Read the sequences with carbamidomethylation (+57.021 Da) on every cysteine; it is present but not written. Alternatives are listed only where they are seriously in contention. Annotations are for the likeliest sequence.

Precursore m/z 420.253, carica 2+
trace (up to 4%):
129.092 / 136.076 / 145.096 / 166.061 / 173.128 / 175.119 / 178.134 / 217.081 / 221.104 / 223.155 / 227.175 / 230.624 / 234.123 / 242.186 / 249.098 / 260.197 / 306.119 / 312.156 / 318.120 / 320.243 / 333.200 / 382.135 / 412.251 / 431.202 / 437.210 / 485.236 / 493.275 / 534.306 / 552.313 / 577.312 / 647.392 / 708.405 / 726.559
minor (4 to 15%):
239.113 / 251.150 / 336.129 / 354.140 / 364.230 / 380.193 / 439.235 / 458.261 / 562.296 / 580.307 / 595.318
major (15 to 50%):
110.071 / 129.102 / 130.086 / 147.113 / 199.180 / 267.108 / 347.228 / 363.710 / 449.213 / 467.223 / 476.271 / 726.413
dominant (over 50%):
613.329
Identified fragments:
* 147.113 = y1
* 260.197 = y2
* 347.228 = y3
* 476.271 = y4
* 613.329 = y5
* 726.413 = y6
* 363.710 = y6++
* 227.175 = b2
* 364.230 = b3
* 493.275 = b4
* 580.307 = b5
* 129.102 = y1-H2O
* 130.086 = y1-NH3
* 242.186 = y2-H2O
* 458.261 = y4-H2O
* 595.318 = y5-H2O
* 708.405 = y6-H2O
* 562.296 = b5-H2O
* 199.180 = a2
* 552.313 = a5
* 217.081 = internal ES
* 223.155 = internal LH-CO
* 239.113 = internal HE-CO
* 249.098 = internal HE-H2O
* 251.150 = internal LH
* 267.108 = internal HE
* 336.129 = internal HES-H2O
* 354.140 = internal HES
* 380.193 = internal LHE
* 467.223 = internal LHES
* 110.071 = immonium H
Proposed sequence: ILHESIK, 65% or LLHESLK, 30%
These differ only by I and L, which have the same mass.
Observed mass: 838.491 Da

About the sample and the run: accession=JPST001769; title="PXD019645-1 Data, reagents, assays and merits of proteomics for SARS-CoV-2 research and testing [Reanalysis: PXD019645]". Protein cleavage by trypsin. Spectra were acquired on Orbitrap Fusion Lumos.